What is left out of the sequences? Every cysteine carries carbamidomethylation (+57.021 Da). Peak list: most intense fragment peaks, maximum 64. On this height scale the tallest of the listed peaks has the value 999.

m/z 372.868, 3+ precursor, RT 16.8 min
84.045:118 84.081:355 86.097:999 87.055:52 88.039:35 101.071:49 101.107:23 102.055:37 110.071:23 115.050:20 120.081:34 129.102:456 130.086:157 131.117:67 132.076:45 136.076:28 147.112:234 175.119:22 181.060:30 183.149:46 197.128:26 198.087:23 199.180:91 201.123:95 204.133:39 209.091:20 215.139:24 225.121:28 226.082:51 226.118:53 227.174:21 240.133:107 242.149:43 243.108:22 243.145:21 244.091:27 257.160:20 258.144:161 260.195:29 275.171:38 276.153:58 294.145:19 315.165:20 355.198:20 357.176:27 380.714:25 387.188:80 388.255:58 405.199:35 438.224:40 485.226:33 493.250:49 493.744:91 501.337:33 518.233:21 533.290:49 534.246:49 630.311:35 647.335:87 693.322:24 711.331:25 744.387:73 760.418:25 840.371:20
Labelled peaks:
147.112	y1+
276.153	y2+
405.199	y3+
533.290	y4+
647.335	y5+
760.418	y6+
380.714	y6++
438.224	y7++
242.149	b2+
357.176	b3+
129.102	y1-H2O+
130.086	y1-NH3+
258.144	y2-H2O+
387.188	y3-H2O+
630.311	y5-NH3+
315.165	y5-H2O++
493.250	y8-H2O++
493.744	y8-NH3++
225.121	b2-NH3+
243.145	int NK
244.091	int QD
84.045	E-H2O immonium
84.081	K-NH3 immonium
86.097	L/I immonium
87.055	N immonium
88.039	D immonium
101.071	Q immonium
101.107	K immonium
102.055	E immonium
Best match: LQDLNKEEK
Confidence in the match: 99%
Modifications: none; Calculated mass: 1115.5823 Da; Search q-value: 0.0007; Observed mass: 1115.582 Da

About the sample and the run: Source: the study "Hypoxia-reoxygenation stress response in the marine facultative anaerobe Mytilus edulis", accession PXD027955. Sample species: Mytilus edulis. The study tests how isolated mitochondria of the blue mussel respond to acute hypoxia-reoxygenation stress (10 min anoxia then 15 min reoxygenation) compared with normoxic controls. Enriched mitochondrial phosphoproteins were analysed by label-free LC-MS/MS in five biological replicates per condition. The proteins were cleaved with trypsin. Spectrometer: Q Exactive.